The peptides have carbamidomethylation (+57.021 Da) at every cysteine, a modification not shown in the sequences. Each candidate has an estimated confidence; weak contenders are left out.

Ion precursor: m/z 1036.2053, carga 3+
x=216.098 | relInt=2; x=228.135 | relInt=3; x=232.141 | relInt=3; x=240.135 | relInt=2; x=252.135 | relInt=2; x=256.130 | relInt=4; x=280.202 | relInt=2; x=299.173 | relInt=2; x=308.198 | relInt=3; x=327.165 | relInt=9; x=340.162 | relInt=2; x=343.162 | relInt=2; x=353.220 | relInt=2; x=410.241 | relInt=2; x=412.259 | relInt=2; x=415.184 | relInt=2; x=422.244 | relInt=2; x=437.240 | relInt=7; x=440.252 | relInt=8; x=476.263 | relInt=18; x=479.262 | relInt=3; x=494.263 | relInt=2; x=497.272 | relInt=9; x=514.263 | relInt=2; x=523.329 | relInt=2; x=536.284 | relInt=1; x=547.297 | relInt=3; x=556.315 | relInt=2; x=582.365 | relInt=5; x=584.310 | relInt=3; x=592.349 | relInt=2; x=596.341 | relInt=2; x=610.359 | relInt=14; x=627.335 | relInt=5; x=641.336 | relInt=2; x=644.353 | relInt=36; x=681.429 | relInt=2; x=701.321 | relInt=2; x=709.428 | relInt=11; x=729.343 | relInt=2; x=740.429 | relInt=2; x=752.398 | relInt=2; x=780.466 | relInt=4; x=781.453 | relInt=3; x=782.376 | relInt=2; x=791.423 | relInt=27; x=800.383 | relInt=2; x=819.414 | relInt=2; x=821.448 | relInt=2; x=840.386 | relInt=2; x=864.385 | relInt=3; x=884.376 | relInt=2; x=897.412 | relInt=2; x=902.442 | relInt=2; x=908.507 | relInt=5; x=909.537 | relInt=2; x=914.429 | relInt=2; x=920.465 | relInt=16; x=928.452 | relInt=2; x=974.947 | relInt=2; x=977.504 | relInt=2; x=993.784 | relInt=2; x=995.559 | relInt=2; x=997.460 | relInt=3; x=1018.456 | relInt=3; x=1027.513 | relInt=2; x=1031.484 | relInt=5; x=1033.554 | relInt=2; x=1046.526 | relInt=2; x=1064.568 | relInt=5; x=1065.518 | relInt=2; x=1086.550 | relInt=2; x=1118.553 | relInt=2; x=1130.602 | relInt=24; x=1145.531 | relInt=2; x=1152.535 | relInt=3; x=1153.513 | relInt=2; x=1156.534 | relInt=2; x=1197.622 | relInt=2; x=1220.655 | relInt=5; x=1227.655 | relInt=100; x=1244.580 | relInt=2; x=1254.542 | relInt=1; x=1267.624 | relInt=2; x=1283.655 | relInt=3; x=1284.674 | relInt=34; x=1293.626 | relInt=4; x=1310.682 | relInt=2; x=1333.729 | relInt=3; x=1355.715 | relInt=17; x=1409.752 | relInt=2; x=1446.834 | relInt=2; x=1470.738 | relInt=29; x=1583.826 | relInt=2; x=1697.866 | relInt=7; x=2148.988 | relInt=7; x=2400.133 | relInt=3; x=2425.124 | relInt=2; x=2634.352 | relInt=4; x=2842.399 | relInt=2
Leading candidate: SPAALGIVAQSSNGGVNIDAGPPIEFPAPFGR
Estimated confidence: 99%
Competing matches: none
Modified residues: none
Monoisotopic mass: 3105.5883 Da
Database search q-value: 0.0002
Observed mass: 3105.594 Da
What each peak is: internal QS at 216.098, a3 at 228.135, y2 at 232.141, internal PAA at 240.135, internal GPP at 252.135, b3 at 256.130, a4 at 299.173, internal PPI at 308.198, b4 at 327.165, internal NID at 343.162, internal PAAL at 353.220, internal PAALG at 410.241, a5 at 412.259, b5-H2O at 422.244, internal PPIE at 437.240, b5 at 440.252, y4 at 476.263, b6-H2O at 479.262, b6 at 497.272, internal PAALGI at 523.329, y5 at 547.297, a7 at 582.365, internal PPIEF at 584.310, b7-H2O at 592.349, b7 at 610.359, y6-NH3 at 627.335, y6 at 644.353, a8 at 681.429, b8 at 709.428, b9 at 780.466, y7 at 791.423, y8-H2O at 902.442, y8 at 920.465, b11 at 995.559, y9 at 1033.554, b12-H2O at 1064.568, y10 at 1130.602, y11 at 1227.655, y12 at 1284.674, b15 at 1310.682, y13 at 1355.715, b16 at 1409.752, y14 at 1470.738, y15 at 1583.826, y16 at 1697.866

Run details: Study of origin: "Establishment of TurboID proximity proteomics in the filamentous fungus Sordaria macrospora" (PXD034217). Taxon: Sordaria macrospora. Sample details: material: mycelium; medium: Sordaria Westergaard's medium with 50 nM biotin and 40 mg/L arginine; time: 4 days growth; treatment: biotin boost 10 µM, 30 min; extract: biotin affinity purification (Strep-Tactin). Protease for the digest: trypsin. Instrument: Q Exactive HF. These are deconvoluted peaks, so an ion of higher charge, the precursor included, can appear at its 1+ m/z.